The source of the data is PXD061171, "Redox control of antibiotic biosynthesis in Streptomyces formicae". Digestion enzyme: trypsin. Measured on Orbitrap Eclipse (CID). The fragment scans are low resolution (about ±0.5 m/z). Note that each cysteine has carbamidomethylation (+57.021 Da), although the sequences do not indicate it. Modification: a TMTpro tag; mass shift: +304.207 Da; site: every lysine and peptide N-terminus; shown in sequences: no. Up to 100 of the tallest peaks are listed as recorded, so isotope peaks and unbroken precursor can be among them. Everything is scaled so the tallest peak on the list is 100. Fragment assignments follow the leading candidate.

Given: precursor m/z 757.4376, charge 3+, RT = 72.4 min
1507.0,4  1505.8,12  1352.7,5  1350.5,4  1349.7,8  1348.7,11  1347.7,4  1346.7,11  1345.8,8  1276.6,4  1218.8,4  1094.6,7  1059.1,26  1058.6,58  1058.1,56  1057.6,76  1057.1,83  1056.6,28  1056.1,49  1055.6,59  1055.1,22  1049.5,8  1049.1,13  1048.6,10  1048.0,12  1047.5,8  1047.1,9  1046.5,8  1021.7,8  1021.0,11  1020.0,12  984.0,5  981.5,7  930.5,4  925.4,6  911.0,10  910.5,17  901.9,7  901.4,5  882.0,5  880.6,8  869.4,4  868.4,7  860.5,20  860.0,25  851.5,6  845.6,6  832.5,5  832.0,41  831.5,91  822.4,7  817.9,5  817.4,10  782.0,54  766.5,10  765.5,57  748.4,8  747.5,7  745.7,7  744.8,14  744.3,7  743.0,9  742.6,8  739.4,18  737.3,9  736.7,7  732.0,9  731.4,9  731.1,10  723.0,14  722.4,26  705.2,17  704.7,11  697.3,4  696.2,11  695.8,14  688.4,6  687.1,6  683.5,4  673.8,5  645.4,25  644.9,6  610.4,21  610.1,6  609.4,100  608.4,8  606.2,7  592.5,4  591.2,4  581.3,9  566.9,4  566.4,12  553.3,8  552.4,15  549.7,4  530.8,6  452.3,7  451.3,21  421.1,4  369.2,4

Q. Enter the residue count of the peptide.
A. 16 residues long.

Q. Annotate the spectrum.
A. 451.3 = y1, 530.8 = b6(2+), 552.4 = y2, 566.4 = b7(2+), 581.3 = b2, 609.4 = y3, 610.1 = b8(2+), 645.4 = b9(2+), 695.8 = b10(2+), 737.3 = b3, 747.5 = y5-H2O, 748.4 = y5-NH3, 765.5 = y5, 766.5 = y5 isotope, 782.0 = b12(2+), 817.4 = b4-NH3, 831.5 = b13(2+), 845.6 = y14(2+), 860.0 = b14(2+), 880.6 = y6, 911.0 = b15(2+), 930.5 = b5-NH3, 981.5 = y7, 1218.8 = b8, 1505.8 = b11, 1507.0 = b11 isotope

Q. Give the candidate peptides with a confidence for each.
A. {"FERPLLASATDGVGTK": "confident, 99%"}

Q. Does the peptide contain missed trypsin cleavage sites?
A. No site was missed.

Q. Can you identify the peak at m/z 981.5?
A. Identity of m/z 981.5: y7 - the last 7 residues (TDGVGTK), charge 1+.

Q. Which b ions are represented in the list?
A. b2, b3, b6, b7, b8, b9, b10, b11, b12, b13, b14 and b15.

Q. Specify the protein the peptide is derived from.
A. Phosphoribosylformylglycinamidine cyclo-ligase (purM, A0A291QBQ2), residues 59 to 74.